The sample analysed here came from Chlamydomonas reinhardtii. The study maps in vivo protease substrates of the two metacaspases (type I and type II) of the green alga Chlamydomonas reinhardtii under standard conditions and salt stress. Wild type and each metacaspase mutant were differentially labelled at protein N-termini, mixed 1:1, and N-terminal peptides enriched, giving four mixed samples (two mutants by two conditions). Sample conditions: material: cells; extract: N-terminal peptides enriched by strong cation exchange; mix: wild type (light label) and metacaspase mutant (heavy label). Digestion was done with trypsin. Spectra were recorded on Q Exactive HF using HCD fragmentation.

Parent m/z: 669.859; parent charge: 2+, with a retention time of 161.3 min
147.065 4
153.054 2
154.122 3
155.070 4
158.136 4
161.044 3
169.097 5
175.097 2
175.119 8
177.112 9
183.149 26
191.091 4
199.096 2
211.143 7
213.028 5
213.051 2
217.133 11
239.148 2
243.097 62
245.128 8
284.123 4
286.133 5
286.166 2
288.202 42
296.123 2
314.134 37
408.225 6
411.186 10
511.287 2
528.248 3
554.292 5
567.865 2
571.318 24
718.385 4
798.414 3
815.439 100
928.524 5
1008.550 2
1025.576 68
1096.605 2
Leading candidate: [+42.0106]-AEAPIPFPADLR (99%)
Molecular formula: C62H95N15O18 | Monoisotopic mass: 1337.6980 Da | Explained intensity: 89% | Bonds covered: 8 of 11 | From protein: Uncharacterized protein (CHLRE_06g270750v5, A0A2K3DND3) | Precursor neutral mass: 1337.703 Da
Labelled peaks:
169.10	internal AP
175.12	y1
183.15	internal PI-CO
211.14	internal PI
217.13	internal PF-CO
243.10	b2
245.13	internal PF
284.12	internal PAD
288.20	y2
296.12	b3-H2O
314.13	b3
408.23	y7++
411.19	b4
528.25	internal PFPAD
554.29	y5-NH3
571.32	y5
718.39	y6
798.41	y7-NH3
815.44	y7
928.52	y8
1008.55	y9-NH3
1025.58	y9
1096.61	y10